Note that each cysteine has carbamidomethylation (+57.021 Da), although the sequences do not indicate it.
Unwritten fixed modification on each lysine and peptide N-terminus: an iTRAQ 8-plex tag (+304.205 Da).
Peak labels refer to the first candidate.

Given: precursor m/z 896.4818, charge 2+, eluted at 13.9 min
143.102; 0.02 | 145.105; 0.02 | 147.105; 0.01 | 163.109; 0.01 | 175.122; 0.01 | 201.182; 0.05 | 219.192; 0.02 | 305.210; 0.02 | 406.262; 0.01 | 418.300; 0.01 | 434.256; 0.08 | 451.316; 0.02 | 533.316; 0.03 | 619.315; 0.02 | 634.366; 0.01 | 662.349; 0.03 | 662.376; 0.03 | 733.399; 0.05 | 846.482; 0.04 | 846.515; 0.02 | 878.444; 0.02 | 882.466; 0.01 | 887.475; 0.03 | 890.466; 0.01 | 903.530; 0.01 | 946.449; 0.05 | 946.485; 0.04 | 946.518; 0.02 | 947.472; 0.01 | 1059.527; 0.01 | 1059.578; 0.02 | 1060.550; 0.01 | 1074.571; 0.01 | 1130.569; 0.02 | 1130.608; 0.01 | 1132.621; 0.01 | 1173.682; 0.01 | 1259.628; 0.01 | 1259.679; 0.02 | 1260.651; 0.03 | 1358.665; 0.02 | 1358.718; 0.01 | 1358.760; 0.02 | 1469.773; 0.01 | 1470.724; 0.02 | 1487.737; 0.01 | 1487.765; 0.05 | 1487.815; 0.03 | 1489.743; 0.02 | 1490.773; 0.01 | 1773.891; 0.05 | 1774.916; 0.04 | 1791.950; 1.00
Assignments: y1 +R at 175.122, y6 at 619.315, y10 at 946.485, y12 +AI at 1130.608, y13 +E at 1259.628, y14 +V at 1358.718, b1 +E at 434.256, b2 +V at 533.316, b3 +E at 662.376, b4 +A at 733.399, b5 +I at 846.482, b8 +GGN at 1074.571, a1 at 406.262, a3 at 634.366, p-H2O 2+ at 887.475, p at 1791.950, whole tag at 305.210
Ranking:
- EVEAIGGNVQASASR [99%]
Modified residues: only the fixed ones
Elemental formula: C67[13C]7H126N23[15N]O27
Monoisotopic mass: 1790.9429 Da
Explained intensity: 66%
Bonds covered: 8 of 14
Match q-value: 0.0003
Taxon: Arachis hypogaea
Order taken from the database: G6-N8, Q10-S14

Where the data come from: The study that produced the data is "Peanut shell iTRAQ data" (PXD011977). Source organism: Arachis hypogaea. Experimental condition: run type: fraction series; material: shell; extract: high-pH reversed-phase peptide fraction; itraq channels: mixed treatment conditions. Digestion: trypsin. Mass spectrometer used: TripleTOF 5600.